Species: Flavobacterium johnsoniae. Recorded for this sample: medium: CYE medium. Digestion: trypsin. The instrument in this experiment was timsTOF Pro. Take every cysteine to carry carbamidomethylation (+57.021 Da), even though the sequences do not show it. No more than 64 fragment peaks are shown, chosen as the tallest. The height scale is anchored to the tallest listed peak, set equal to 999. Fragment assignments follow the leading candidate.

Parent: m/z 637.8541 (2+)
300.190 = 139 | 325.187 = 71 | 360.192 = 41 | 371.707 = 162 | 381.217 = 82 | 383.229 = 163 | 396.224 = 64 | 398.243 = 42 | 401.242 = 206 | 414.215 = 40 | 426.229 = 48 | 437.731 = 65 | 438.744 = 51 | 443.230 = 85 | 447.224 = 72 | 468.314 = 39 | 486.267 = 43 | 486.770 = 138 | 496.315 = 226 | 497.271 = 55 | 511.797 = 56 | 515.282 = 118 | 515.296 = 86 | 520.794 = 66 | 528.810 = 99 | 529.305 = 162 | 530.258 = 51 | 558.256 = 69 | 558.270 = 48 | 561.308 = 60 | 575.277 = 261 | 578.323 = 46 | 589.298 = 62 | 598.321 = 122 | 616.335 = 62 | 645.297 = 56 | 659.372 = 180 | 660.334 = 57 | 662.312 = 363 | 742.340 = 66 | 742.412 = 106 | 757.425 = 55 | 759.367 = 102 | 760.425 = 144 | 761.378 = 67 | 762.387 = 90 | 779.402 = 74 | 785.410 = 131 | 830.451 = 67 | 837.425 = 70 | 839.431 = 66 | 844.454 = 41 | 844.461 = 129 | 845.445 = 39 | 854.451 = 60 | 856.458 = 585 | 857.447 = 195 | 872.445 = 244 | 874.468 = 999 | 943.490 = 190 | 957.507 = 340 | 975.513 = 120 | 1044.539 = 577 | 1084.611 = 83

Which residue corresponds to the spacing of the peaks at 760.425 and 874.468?
That is a gap of 114.043, so it matches asparagine (N) (residue mass 114.043).

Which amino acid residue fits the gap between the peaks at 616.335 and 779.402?
They sit 163.067 apart, and that matches tyrosine (Y) (residue mass 163.063).

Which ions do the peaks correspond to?
b3 (300.19), internal NPI (325.19), internal PVY (360.19), y4-H2O (383.23), internal NPIA (396.22), y4 (401.24), internal SPVY (447.22), b5 (496.32), y5-H2O (497.27), y5 (515.28), y6-H2O (598.32), y6 (616.34), b6 (659.37), b7-H2O (742.41), b7 (760.43), y7-H2O (761.38), y7 (779.40), b8-H2O (856.46), b8-NH3 (857.45), b8 (874.47), y9-H2O (957.51), y9 (975.51), y10-H2O (1044.54), b10 (1084.61)

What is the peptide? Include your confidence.
IVSPVYTNPIAT, 99%

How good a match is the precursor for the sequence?
Compared with the calculated m/z (637.8532), the error amounts to +1.4 ppm.